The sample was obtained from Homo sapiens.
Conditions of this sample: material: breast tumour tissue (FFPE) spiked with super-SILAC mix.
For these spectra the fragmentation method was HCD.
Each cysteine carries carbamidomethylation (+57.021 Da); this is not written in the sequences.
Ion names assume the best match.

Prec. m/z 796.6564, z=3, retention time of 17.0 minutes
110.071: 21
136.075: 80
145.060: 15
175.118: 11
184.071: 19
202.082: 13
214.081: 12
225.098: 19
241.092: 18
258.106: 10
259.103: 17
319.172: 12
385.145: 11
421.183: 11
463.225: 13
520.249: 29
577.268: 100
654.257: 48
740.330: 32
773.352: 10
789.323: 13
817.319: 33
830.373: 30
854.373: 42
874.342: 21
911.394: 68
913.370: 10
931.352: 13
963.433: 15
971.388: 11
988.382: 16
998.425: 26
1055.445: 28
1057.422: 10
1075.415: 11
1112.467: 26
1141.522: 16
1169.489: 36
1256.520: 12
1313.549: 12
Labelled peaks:
y1+: 175.118
y3+: 319.172
y5+: 463.225
y6+: 520.249
y7+: 577.268
y8+: 740.330
y10+: 854.373
y11+: 911.394
y12+: 998.425
y13+: 1055.445
y14+: 1112.467
y15+: 1169.489
y16+: 1256.520
y17+: 1313.549
b2+: 225.098
b8+: 654.257
b9+: 817.319
b10+: 874.342
b12+: 988.382
b13+: 1075.415
a9+: 789.323
SG internal: 145.060
SGG-H2O internal: 184.071
SGG internal: 202.082
GGSG internal: 259.103
immonium H: 110.071
immonium Y: 136.075
Peptide matches:
#1 HSGGSGGNYGGGSGSGGGSGGGYGGGSGSR - 0.99
Modified residues: none; Monoisotopic mass: 2386.9507 Da; Error: -1.4 ppm; Explained intensity: 81%; Bond coverage: 19 of 29; Taxon: Homo sapiens